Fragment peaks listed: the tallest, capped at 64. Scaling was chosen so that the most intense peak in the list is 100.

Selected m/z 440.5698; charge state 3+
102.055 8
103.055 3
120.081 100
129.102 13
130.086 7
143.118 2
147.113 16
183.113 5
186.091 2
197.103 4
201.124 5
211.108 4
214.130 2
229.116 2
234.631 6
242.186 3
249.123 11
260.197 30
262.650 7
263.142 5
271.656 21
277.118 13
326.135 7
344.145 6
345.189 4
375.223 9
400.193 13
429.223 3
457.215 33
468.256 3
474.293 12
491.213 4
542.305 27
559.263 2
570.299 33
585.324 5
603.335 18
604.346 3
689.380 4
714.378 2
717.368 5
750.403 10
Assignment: GRADGLFEVDLK
Match confidence: very strong, 99%
PTMs: none
Theoretical neutral mass: 1318.6881 Da
Mass error: -0.4 ppm
Share of listed intensity explained: 86%
Source protein: Protein-export protein SecB (secB, B8GW20)
Measured neutral mass: 1318.688 Da
Residues whose order the peaks leave open: G1-R2, A3-D4
Ions assigned: 102.06 imm E, 120.08 imm F, 129.10 y1-H2O, 130.09 y1-NH3, 147.11 y1, 197.10 b2-NH3, 201.12 internal EV-CO, 211.11 internal EV-H2O, 214.13 b2, 229.12 internal EV, 242.19 y2-H2O, 249.12 internal FE-CO, 260.20 y2, 277.12 internal FE, 326.14 internal EVD-H2O, 344.15 internal EVD, 375.22 y3, 400.19 b4, 429.22 a5, 457.22 b5, 474.29 y4, 491.21 internal FEVD, 542.31 a6, 570.30 b6, 585.32 y5-H2O, 603.34 y5, 717.37 b7, 750.40 y6

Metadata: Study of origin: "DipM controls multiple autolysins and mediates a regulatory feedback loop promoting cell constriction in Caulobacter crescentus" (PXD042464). Organism: Caulobacter vibrioides. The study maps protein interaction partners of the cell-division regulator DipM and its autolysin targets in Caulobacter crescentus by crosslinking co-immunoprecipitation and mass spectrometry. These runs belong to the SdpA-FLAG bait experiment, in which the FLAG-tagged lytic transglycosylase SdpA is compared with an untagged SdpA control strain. Sample conditions: strain: NA1000 derivative; material: cells; extract: anti-FLAG co-immunoprecipitation after formaldehyde crosslinking. Proteins were subjected to digestion with trypsin. The instrument in this experiment was Q Exactive Plus; ions were fragmented by HCD.